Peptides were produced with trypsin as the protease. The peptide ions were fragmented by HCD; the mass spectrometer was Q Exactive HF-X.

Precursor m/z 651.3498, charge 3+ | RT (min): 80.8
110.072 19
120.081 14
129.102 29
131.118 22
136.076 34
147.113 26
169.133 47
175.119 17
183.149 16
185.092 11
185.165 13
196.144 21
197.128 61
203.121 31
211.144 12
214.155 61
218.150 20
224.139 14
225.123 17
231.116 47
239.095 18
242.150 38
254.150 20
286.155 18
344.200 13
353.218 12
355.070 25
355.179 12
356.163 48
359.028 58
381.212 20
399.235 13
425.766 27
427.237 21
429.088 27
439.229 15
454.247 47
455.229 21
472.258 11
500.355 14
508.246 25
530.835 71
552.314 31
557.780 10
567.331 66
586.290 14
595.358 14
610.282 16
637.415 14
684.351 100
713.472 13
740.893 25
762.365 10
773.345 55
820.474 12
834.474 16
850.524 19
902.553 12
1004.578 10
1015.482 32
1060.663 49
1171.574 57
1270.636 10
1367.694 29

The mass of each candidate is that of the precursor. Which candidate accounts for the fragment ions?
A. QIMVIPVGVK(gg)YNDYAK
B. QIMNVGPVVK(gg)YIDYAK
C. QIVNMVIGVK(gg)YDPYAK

QIMVIPVGVK(gg)YNDYAK, option A.

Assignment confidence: 99%
Annotated peaks: y(11)++ = 684.351, b(5)-H2O = 567.331, internal PV = 197.128, a(2) = 214.155, y(9) = 1171.574, y(6) = 773.345, b(3)-NH3 = 356.163, internal MV = 231.116, internal PV-CO = 169.133, b(4)-H2O = 454.247, b(2) = 242.150, immonium Y = 136.076, y(7) = 1015.482, internal MV-CO = 203.121, y(1)-H2O = 129.102, y(11) = 1367.694, y(1) = 147.113, y(7)++ = 508.246, y(12)++ = 740.893, b(4)-NH3 = 455.229, y(3) = 381.212, internal PVG = 254.150, y(2) = 218.150, b(2)-NH3 = 225.123, y(5) = 610.282, internal IP-CO = 183.149, internal PVGVK(gg) = 595.358, b(2)-H2O = 224.139, y(9)++ = 586.290, internal GVK(gg) = 399.235, internal IMV = 344.200, b(3)-H2O = 355.179, internal PVGV = 353.218, b(8)-H2O = 820.474, internal IP = 211.144, b(4) = 472.258, y(8)++ = 557.780, y(10) = 1270.636